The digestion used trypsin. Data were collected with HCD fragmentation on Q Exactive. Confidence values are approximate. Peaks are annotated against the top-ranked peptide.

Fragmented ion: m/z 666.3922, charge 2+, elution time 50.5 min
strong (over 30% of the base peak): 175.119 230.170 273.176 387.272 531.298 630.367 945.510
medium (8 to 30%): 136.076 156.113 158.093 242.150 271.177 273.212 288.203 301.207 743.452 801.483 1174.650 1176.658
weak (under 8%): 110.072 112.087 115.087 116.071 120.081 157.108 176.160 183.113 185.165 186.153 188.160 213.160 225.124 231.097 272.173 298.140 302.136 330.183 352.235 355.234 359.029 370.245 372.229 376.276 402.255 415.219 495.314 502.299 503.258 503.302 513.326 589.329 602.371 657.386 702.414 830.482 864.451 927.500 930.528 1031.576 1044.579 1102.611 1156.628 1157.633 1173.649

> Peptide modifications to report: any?
Yes. On the peptide: a TMT 6/10/11-plex tag on the N-terminus.

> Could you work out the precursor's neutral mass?
1330.770 Da, from (m/z − 1.00728) × 2.

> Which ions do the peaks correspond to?
y1+ = 175.119, y2+ = 288.203, y3+ = 387.272, y4+ = 502.299, y5+ = 589.329, y6+ = 702.414, y7+ = 801.483, y8+ = 930.528, y9+ = 1031.576, b1+ = 301.207, b2+ = 402.255, b3+ = 531.298, b4+ = 630.367, b5+ = 743.452, b6+ = 830.482, b7+ = 945.510, b8+ = 1044.579, y1-H2O+ = 157.108, y1-NH3+ = 158.093, y2-NH3+ = 271.177, y3-NH3+ = 370.245, b7-H2O+ = 927.500, a1+ = 273.212, a3+ = 503.302, a4+ = 602.371, prec-H2O++ = 657.386, int. VL-CO = 185.165, int. VL = 213.160, int. TE = 231.097, int. SDV = 302.136, int. VLSD = 415.219, R-NH3 immonium = 112.087, intact tag = 230.170

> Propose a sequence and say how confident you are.
[TMT6plex]-ATEVLSDVLR, high

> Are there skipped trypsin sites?
It has none.

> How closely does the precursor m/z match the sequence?
That is an error of +2.9 ppm, since the calculated m/z is 666.3902.

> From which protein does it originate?
Transport and Golgi organization protein 6 homolog (Tango6, Q8C3S2), residues 1019 to 1028.

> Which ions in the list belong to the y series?
y1, y2, y3, y4, y5, y6, y7, y8 and y9.